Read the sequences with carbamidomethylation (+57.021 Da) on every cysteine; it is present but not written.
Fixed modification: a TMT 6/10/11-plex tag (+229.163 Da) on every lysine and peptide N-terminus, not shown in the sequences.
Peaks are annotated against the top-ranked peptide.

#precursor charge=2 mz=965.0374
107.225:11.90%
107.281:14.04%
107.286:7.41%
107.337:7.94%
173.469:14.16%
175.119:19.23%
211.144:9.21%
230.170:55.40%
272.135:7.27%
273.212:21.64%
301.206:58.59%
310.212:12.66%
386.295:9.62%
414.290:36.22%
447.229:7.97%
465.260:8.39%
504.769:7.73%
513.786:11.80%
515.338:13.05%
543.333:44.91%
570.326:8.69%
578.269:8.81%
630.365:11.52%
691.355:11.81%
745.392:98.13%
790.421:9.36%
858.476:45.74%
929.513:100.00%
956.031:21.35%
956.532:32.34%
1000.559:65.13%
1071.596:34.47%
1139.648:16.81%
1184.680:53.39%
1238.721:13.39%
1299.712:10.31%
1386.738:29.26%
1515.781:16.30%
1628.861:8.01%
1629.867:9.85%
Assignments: 175.12 y1 +R, 447.23 y4 +ASN, 578.27 y5 +M, 691.36 y6 +I, 790.42 y7 +V, 1000.56 y9 +PI, 1071.60 y10 +A, 1184.68 y11 +L, 1299.71 y12 +D, 1386.74 y13 +S, 1515.78 y14 +E, 1628.86 y15 +L, 301.21 b1 +A, 414.29 b2 +L, 543.33 b3 +E, 630.37 b4 +S, 745.39 b5 +D, 858.48 b6 +L, 929.51 b7 +A, 1139.65 b9 +PI, 1238.72 b10 +V, 272.14 y2-NH3, 273.21 a1, 386.30 a2, 515.34 a3, 956.03 parent-H2O++, 211.14 internal PI, 310.21 internal PIV, 230.17 whole tag, 956.53 parent-H2O++ isotope, 1629.87 y15 isotope
Proposed peptide: ALESDLAPIVIMASNR (0.99)
Mods: only the fixed ones
Formula: C81[13C]4H146N21[15N]O26S
Mass error: -0.1 ppm
Precursor neutral mass: 1928.060 Da

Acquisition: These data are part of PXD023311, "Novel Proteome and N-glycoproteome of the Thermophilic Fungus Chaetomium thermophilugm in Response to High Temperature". Species: Thermochaetoides thermophila. The protease here was trypsin. Acquisition details: instrument Q Exactive Plus, fragmentation HCD.